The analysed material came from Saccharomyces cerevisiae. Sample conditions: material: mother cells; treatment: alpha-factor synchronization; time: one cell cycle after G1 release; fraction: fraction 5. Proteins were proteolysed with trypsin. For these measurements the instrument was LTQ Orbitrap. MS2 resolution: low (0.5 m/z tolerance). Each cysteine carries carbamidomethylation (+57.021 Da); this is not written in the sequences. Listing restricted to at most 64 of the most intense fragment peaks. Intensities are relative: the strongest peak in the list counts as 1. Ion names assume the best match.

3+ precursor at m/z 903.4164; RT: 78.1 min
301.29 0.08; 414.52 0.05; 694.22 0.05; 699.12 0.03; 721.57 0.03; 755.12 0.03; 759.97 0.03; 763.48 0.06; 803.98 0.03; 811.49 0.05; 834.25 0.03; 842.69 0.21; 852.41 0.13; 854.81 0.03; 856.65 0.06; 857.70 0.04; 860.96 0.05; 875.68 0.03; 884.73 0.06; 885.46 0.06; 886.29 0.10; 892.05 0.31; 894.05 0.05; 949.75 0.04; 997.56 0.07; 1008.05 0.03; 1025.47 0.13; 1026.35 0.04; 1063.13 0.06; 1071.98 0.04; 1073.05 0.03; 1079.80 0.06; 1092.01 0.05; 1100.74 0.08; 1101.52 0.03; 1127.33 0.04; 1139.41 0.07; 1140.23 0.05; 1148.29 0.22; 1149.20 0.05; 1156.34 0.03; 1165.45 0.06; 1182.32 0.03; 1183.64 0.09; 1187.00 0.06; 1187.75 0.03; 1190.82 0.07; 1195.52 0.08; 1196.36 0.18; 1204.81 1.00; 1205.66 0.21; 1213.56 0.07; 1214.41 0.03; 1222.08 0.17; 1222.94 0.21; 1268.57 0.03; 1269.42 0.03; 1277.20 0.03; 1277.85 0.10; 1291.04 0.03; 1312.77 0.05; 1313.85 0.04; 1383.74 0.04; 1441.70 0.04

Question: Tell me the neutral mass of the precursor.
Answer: 2707.227 Da, where the mass equals 3 times (m/z − 1.00728).

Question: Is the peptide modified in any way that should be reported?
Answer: Nope.

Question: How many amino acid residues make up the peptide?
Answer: It contains 23 residues.

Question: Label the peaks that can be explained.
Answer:
- 301.29: y3
- 811.49: y7
- 997.56: y9
- 1183.64: y10
- 1312.77: y11
- 1441.70: y12
- 721.57: y12++
- 842.69: y14++
- 1008.05: y17++
- 1071.98: y18++
- 1100.74: y19++
- 1222.08: y21++
- 694.22: b6
- 1025.47: b9
- 1139.41: b10
- 1148.29: b19++
- 1204.81: b20++
- 1277.85: y22-NH3++
- 1195.52: b20-H2O++
- 1196.36: b20-NH3++
- 1026.35: b9 isotope
- 1140.23: b10 isotope
- 1313.85: y11 isotope

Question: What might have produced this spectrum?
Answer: HQNEGQSEDNKEEWGEFLHLPGK, 99%